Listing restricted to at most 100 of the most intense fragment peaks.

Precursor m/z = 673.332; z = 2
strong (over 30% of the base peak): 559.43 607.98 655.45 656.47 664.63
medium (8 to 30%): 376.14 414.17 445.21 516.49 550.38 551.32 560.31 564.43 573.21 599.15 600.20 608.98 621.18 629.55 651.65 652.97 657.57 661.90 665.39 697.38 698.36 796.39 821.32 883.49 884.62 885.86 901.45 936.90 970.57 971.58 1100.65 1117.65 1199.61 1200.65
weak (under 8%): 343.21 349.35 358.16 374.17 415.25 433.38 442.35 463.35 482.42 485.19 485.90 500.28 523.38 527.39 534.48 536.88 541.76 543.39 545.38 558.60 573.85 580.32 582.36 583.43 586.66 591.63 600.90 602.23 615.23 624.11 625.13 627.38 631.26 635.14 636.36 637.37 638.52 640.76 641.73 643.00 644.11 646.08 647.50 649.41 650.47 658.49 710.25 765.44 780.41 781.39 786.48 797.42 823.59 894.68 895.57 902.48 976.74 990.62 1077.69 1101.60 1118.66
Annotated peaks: b3-H2O = 358.16 | y3 = 374.17 | b3 = 376.14 | b4-H2O or y4 = 445.21 | b4 = 463.35 | b5 or y10-H2O²⁺ = 550.38 | y10²⁺ = 559.43 | y5 = 560.31 | y11²⁺ = 607.98 | b6-H2O = 631.26 | b6 = 649.41 | precursor-H2O²⁺ = 664.63 | y6 = 697.38 | y6 M+1 = 698.36 | b7 = 786.48 | y7 = 796.39 | y7 M+1 = 797.42 | y8 = 883.49 | y8 M+1 = 884.62 | b8 = 901.45 | b8 M+1 = 902.48 | y9 = 970.57 | y9 M+1 = 971.58 | b10 or y10-NH3 = 1100.65 | y10 = 1117.65 | y10 M+1 = 1118.66 | b11 = 1199.61 | b11 M+1 = 1200.65
Leading candidate: MPFSSVHDAQVK - very high, 99%
Elemental formula: C59H92N16O18S
Matched intensity: 47%
Bond coverage: 10 of 11
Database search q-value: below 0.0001
Source protein: Uncharacterized protein (NWMN_2376, A0A0H3KIR9)
Residues: 59-70
Organism: Staphylococcus aureus
Neutral mass: 1344.649 Da
Order taken from the database: Q10-V11

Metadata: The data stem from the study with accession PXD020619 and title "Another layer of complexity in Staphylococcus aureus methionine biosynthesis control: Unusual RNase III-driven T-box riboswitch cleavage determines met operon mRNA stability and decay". The sample originates from Staphylococcus aureus subsp. aureus str. Newman. Enzyme used for proteolysis: trypsin. The fragments were produced by CID. Fragment masses are of low resolution, good to about 0.5 m/z.